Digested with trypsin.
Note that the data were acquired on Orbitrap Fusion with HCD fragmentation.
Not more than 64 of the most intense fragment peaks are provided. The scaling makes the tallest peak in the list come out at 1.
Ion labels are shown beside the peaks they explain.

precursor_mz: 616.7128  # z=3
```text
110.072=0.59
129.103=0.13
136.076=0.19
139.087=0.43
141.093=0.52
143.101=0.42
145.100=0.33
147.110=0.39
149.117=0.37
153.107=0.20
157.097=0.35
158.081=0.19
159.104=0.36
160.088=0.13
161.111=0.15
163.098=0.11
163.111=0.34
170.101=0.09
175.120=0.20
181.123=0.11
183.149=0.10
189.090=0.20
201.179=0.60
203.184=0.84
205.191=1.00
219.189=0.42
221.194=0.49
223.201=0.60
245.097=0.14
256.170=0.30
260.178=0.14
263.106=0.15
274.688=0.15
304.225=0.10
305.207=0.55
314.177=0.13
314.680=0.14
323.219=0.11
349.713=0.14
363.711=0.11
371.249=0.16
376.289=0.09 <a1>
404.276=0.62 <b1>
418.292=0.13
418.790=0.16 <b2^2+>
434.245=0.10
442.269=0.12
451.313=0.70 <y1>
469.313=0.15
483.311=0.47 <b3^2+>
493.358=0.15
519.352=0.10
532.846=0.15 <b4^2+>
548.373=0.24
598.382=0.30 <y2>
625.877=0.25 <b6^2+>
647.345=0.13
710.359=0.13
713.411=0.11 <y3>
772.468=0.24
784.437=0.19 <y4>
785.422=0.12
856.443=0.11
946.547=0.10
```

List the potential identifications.
(+304.21)-VK(+304.21)EVADFK(+304.21), probability 99%

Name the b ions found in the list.
b1, b2, b3, b4 and b6.

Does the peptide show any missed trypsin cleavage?
Missed sites: 1, after K2.

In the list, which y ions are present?
y1, y2, y3 and y4.

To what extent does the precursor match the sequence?
Since the calculated m/z is 616.7168, the error works out to -6.4 ppm.